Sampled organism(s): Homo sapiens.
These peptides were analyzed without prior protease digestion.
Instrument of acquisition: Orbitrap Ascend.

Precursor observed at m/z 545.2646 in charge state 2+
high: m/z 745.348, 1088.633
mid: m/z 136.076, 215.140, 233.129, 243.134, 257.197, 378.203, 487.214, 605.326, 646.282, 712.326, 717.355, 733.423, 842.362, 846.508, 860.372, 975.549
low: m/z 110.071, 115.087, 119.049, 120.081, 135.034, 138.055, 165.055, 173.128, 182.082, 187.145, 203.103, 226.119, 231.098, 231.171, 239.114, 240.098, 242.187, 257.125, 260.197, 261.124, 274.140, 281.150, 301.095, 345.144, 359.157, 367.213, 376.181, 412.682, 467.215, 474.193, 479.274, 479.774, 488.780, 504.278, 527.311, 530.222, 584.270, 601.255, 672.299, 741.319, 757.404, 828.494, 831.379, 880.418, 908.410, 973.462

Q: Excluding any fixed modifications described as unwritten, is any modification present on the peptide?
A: No reportable modification.

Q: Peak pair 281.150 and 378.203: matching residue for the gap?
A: The two peaks differ by 97.053; this matches proline (P), residue mass 97.053.

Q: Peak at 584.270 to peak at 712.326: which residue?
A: Here the gap is 128.056, a match for glutamine (Q) with its residue mass of 128.059.

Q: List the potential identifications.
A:
#1 TEQQPQPYV, probability 0.99

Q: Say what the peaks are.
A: 281.150 = y2, 378.203 = y3, 231.098 = b2, 359.157 = b3, 487.214 = b4, 584.270 = b5, 712.326 = b6, 203.103 = a2, 136.076 = Y immonium

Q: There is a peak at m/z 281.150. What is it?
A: The identity of the m/z 281.150 peak is y2: the last 2 residues (YV), charge 1+.

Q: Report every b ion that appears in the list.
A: b2, b3, b4, b5 and b6.